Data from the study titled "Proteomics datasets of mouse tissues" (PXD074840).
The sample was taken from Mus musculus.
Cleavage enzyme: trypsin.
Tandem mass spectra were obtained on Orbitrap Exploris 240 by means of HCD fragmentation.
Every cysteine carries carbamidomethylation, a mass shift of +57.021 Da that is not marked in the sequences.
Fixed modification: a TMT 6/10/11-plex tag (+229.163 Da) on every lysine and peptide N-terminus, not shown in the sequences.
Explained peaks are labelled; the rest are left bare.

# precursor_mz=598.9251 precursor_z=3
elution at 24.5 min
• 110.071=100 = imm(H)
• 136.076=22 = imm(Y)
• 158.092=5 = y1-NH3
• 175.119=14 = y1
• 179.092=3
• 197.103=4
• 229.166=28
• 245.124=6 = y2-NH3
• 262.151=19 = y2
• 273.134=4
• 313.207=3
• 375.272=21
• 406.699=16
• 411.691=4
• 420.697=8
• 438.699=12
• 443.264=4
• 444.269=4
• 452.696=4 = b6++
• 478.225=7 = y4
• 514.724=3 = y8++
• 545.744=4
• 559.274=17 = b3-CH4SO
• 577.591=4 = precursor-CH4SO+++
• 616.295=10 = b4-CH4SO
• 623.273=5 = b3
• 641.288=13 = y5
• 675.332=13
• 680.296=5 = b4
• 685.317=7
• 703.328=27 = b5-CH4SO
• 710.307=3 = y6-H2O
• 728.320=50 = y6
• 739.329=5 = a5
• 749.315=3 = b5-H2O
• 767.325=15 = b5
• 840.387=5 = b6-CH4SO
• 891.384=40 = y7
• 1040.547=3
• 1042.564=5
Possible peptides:
- MM(ox)N(deam)GSHYSYSESR, probability 55%
- M(ox)MN(deam)GSHYSYSESR, probability 45%
Too few site-determining ions to place the modification firmly.
Protein: Parkinson disease protein 7 homolog (Park7, Q99LX0); Measured neutral mass: 1793.753 Da